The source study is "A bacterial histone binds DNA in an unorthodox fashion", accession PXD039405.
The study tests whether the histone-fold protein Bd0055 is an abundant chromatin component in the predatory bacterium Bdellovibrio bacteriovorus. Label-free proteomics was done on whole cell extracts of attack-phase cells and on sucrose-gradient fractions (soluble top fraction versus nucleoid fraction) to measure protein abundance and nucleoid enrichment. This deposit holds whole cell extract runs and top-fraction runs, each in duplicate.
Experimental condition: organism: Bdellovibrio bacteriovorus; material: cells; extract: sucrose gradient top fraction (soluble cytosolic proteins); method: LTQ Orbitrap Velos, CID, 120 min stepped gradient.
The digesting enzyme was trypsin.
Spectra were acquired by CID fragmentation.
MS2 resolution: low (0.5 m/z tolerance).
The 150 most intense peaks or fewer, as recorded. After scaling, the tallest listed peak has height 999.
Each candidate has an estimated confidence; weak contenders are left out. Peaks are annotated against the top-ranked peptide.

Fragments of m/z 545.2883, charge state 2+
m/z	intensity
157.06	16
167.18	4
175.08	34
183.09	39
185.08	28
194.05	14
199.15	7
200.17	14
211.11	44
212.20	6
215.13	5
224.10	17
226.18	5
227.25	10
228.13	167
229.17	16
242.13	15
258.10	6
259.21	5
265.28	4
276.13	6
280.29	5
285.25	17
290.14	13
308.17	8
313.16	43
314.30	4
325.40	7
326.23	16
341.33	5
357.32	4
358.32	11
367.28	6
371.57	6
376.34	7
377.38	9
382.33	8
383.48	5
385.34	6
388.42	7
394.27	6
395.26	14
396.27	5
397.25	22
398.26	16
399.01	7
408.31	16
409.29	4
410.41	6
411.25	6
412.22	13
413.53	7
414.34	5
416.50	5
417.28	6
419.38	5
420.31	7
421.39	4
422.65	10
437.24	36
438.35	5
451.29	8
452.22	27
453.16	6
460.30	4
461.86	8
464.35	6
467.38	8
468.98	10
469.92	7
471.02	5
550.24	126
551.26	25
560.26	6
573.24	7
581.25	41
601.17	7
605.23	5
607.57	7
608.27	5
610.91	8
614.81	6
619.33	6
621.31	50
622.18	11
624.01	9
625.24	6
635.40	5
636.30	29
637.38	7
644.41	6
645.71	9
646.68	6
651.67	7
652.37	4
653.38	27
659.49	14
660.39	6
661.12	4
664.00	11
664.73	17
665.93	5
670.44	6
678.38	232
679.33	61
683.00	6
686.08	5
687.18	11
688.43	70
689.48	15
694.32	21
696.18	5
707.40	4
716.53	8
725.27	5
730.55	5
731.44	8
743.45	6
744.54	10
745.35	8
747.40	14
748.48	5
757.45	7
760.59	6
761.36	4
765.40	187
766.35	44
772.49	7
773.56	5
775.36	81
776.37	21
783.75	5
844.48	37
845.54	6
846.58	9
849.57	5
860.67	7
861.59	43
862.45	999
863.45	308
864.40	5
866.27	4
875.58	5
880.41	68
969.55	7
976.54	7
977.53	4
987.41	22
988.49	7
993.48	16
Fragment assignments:
  175.08 y1
  211.11 b2-NH3
  228.13 b2
  437.24 y3
  438.35 y3 iso1
  452.22 b5-NH3
  453.16 b5-NH3 iso1
  550.24 y4
  551.26 y4 iso1
  621.31 y5
  622.18 y5 iso1
  636.30 b7-NH3
  637.38 b7-NH3 iso1
  653.38 b7
  678.38 y6
  679.33 y6 iso1
  765.40 y7
  766.35 y7 iso1
  844.48 y8-H2O
  845.54 y8-H2O iso1
  862.45 y8
  863.45 y8 iso1
Rank 1: LNPSGAIFDR (0.99)
PTMs: none
Chemical formula: C48H76N14O15
Monoisotopic mass: 1088.5615 Da
Mass error: +0.5 ppm
Share of listed intensity explained: 64%
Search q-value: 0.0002
Taxon: Bdellovibrio bacteriovorus